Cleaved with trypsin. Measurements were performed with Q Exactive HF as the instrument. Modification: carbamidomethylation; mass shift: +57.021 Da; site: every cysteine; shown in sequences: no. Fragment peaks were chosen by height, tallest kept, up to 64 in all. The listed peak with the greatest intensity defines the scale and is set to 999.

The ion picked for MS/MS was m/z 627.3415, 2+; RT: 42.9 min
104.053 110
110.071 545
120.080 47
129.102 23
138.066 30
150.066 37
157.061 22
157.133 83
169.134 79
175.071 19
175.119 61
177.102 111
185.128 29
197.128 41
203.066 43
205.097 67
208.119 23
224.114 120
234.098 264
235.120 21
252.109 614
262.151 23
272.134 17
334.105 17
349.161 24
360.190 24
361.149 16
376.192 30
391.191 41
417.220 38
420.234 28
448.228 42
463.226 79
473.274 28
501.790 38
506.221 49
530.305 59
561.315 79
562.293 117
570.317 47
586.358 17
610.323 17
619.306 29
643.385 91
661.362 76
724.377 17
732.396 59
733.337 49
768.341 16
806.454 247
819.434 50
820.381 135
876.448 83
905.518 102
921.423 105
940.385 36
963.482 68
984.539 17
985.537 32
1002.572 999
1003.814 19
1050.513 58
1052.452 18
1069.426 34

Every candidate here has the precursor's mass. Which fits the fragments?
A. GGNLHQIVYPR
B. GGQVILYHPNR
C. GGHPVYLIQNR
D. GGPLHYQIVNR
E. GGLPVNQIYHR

C, sequence GGHPVYLIQNR. In terms of matched b and y ions, the counts are 3 for A, 2 for B, 13 for C, 2 for D and 2 for E.

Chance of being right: 99%
Ions assigned:
y(1): 175.119
y(3): 417.220
y(4): 530.305
y(5): 643.385
y(6): 806.454
y(7): 905.518
y(8): 1002.572
y(8)++: 501.790
y(9)++: 570.317
b(3): 252.109
b(4): 349.161
b(5): 448.228
b(7): 724.377
y(2)-NH3: 272.134
y(8)-NH3: 985.537
b(3)-H2O: 234.098
a(3): 224.114
a(5): 420.234
int. PV-CO: 169.134
int. PV: 197.128
int. HP: 235.120
int. PVY: 360.190
int. PVYL: 473.274
int. PVYLI: 586.358
Imm-H: 110.071
Probable co-eluting peptide: SDMTSNLDESR, 2+, precursor 627.76. Ions: b(2) 203.066, y(2) 262.151, b(3) 334.105, y(3) 391.191, y(4) 506.221, y(5) 619.306, y(7) 820.381, y(8) 921.423